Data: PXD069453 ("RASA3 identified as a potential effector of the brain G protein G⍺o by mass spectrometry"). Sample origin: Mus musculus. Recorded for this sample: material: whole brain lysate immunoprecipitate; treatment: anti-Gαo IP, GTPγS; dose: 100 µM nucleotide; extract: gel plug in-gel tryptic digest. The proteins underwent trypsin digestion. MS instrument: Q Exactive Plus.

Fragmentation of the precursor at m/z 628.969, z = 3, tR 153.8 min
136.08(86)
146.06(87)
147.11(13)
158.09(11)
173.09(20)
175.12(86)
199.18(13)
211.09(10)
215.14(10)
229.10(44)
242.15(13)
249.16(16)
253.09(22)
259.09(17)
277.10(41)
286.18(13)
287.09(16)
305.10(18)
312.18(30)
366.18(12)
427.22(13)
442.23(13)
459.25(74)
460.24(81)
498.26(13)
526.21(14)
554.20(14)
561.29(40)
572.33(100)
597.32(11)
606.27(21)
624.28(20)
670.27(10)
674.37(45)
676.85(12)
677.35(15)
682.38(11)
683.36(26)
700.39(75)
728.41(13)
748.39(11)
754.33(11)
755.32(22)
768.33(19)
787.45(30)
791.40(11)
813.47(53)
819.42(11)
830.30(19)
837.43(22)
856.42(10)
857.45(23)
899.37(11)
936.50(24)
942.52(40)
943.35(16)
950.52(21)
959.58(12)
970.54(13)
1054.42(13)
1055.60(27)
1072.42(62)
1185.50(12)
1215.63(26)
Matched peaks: y1 +R (175.12); y2 +H (312.18); y3 +F (459.25); y4 +L (572.33); y5 +Q (700.39); y6 +L (813.47); y7 +E (942.52); y8 +L (1055.60); y9 +C[+57.0215] (1215.63); y10++ +H (676.85); y13++ +MLD (856.42); b2 +[+42.0106]-MM (305.10); b5 +LDH (670.27); b6 +C[+57.0215] (830.30); b8 +LE (1072.42); b9 +L (1185.50); y1-NH3 (158.09); y5-NH3 (683.36); b2-H2O (287.09); b8-H2O (1054.42); a1 (146.06); a2 (277.10); int. LQ (242.15); int. DH (253.09); int. LDH (366.18); int. LDHC[+57.0215] (526.21); y10++ isotope (677.35)
Likeliest peptide: [+42.0106]-MMLDHC[+57.0215]LELQLFHR (confidence 75%)